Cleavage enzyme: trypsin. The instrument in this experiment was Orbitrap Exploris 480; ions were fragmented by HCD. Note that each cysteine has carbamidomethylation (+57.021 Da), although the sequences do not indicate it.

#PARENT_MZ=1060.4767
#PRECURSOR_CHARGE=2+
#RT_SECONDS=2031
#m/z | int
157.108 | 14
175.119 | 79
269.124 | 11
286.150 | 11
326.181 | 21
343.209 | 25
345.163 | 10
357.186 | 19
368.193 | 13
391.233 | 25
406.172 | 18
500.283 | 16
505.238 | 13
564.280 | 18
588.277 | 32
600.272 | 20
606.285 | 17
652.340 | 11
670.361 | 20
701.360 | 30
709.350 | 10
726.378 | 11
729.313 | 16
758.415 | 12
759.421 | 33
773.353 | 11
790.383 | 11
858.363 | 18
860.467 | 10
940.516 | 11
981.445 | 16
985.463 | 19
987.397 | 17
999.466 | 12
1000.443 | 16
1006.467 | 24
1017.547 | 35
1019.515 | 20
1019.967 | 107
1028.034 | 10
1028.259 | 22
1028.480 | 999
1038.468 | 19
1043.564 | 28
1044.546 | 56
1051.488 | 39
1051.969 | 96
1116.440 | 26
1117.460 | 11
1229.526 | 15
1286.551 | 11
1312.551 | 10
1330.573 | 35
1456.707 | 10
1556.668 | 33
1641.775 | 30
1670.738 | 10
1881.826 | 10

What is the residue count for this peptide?
17 amino acid residues.

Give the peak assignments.
y1-H2O 157.11, y1 175.12, y2-H2O 286.15, b3 357.19, y4-CH4SO 500.28, y4 564.28, b5 600.27, y6-CH4SO 726.38, b6 729.31, y6-NH3 773.35, y6 790.38, b7 858.36, b8 987.40, p-CH4SO^2 1028.48, p-NH3^2 1051.97, b9 1116.44, b10 1229.53, b11-H2O 1312.55, b11 1330.57, b13 1556.67, b16-CH4SO 1881.83

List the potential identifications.
RAENEEEEELTPELM[Oxidation]ER
Estimated confidence: 99%

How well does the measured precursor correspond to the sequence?
The calculated m/z comes out at 1060.4760, for an error of +0.6 ppm.

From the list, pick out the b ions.
b3, b5, b6, b7, b8, b9, b10, b11 and b13.

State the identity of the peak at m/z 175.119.
m/z: 175.119 | Ion: y1 | Description: the last residue (R), charge 1+

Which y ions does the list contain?
y1, y4 and y6.